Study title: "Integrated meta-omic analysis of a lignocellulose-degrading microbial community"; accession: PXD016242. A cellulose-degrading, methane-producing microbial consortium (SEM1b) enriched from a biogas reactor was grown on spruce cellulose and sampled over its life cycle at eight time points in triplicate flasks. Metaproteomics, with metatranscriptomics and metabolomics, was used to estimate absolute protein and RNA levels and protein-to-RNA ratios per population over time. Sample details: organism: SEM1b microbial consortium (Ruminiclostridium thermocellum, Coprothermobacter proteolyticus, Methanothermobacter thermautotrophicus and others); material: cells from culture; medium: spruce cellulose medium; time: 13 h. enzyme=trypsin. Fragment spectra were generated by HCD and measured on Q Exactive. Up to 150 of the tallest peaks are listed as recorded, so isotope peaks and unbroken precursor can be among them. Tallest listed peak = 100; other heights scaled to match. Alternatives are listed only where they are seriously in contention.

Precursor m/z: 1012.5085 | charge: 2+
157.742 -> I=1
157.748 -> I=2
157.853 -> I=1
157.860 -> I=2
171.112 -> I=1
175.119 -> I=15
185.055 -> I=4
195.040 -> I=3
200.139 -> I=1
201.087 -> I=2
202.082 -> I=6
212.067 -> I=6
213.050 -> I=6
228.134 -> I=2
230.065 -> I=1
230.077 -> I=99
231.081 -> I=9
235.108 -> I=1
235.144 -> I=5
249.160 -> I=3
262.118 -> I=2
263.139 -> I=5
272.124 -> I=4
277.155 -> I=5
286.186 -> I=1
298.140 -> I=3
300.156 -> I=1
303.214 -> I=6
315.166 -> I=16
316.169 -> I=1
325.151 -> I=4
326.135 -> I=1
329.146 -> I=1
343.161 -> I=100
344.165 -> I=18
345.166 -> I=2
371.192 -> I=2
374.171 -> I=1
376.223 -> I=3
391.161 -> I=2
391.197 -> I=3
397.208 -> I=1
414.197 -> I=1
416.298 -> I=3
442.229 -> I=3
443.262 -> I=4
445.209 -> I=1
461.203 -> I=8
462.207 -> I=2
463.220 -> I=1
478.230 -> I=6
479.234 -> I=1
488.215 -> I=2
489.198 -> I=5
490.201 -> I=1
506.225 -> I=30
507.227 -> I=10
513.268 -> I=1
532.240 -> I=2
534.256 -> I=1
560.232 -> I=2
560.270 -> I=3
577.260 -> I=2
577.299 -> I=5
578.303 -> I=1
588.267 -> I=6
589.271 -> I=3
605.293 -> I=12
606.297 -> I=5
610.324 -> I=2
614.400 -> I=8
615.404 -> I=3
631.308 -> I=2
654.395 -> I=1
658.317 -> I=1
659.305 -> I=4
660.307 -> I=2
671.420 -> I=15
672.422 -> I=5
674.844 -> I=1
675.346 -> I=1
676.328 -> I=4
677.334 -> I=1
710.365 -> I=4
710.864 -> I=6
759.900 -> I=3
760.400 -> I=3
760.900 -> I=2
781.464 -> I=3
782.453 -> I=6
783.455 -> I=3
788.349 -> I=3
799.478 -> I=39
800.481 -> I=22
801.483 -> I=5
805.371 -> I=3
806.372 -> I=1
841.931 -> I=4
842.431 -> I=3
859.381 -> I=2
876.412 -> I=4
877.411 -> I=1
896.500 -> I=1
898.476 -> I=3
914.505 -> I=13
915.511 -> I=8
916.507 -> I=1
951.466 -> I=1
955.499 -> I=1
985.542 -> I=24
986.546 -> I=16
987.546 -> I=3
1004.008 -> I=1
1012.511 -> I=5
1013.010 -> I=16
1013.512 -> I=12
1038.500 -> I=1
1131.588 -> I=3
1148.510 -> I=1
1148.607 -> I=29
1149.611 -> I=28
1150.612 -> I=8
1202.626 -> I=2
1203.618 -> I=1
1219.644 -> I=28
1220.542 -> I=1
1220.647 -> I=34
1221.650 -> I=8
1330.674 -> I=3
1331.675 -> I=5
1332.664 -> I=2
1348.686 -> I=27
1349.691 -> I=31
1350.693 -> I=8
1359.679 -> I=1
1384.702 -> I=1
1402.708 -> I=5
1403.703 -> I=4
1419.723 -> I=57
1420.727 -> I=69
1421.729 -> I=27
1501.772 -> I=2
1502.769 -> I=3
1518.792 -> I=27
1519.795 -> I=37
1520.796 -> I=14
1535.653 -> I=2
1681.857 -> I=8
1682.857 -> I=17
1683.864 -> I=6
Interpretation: DNLYVAEAYADQGPTLKR
Probability correct: 0.98
Modified residues: none
Chemical formula: C89H138N24O30
Calculated mass: 2023.0011 Da
Mass error: +0.7 ppm
Intensity explained: 89%
Bonds covered: 15 of 17
From protein: Large ribosomal subunit protein uL22 (rplV, A3DJH7)
Residues the ladder does not order: D1-N2, P14-T15
Identified fragments: int(VA) (171.112) | y1 (175.119) | int(NL-CO) (200.139) | int(AE) (201.087) | a2 (202.082) | b2-H2O (212.067) | b2-NH3 (213.050) | int(NL) (228.134) | b2 (230.077) | b2 13C (231.081) | int(AY) (235.108) | int(YV-CO) (235.144) | int(LY-CO) (249.160) | int(YV) (263.139) | int(AEA) (272.124) | int(LY) (277.155) | y2-NH3 (286.186) | int(VAE) (300.156) | y2 (303.214) | a3 (315.166) | a3 13C (316.169) | b3-H2O (325.151) | b3-NH3 (326.135) | b3 (343.161) | b3 13C (344.165) | b3 13C2 (345.166) | int(VAEA) (371.192) | int(LYV) (376.223) | int(NLY) (391.197) | y3 (416.298) | int(YVAE) (463.220) | a4 (478.230) | a4 13C (479.234) | b4-H2O (488.215) | b4-NH3 (489.198) | b4-NH3 13C (490.201) | b4 (506.225) | b4 13C (507.227) | a5 (577.299) | a5 13C (578.303) | b5-NH3 (588.267) | b5-NH3 13C (589.271) | b5 (605.293) | b5 13C (606.297) | y11++ (610.324) | y5 (614.400) | y5 13C (615.404) | y6-NH3 (654.395) | b6-H2O (658.317) | b6-NH3 (659.305) | b6-NH3 13C (660.307) | y6 (671.420) | y6 13C (672.422) | y12++ (674.844) | y12++ 13C (675.346) | b6 (676.328) | b6 13C (677.334) | y13++ (710.365) | y14++ (759.900) | y14++ 13C (760.400) | y14++ 13C2 (760.900) | y7-H2O (781.464) | y7-NH3 (782.453) | y7-NH3 13C (783.455) | b7-NH3 (788.349) | y7 (799.478) | y7 13C (800.481) | y7 13C2 (801.483) | b7 (805.371) | b7 13C (806.372) | b8-NH3 (859.381) | b8 (876.412) | b8 13C (877.411) | y8-H2O (896.500) | y8 (914.505) | y8 13C (915.511) | y8 13C2 (916.507) | y9 (985.542) | y9 13C (986.546) | y9 13C2 (987.546) | precursor++ (1012.511) | y10-NH3 (1131.588) | y10 (1148.607) | y10 13C (1149.611) | y10 13C2 (1150.612) | y11-NH3 (1202.626) | y11 (1219.644) | y11 13C (1220.647) | y11 13C2 (1221.650) | y12-H2O (1330.674) | y12-H2O 13C (1331.675) | y12 (1348.686) | y12 13C (1349.691) | y12 13C2 (1350.693) | y13-NH3 (1402.708) | y13-NH3 13C (1403.703) | y13 (1419.723) | y13 13C (1420.727) | y13 13C2 (1421.729) | y14-NH3 (1501.772) | y14-NH3 13C (1502.769) | y14 (1518.792) | y14 13C (1519.795) | y14 13C2 (1520.796) | y15 (1681.857)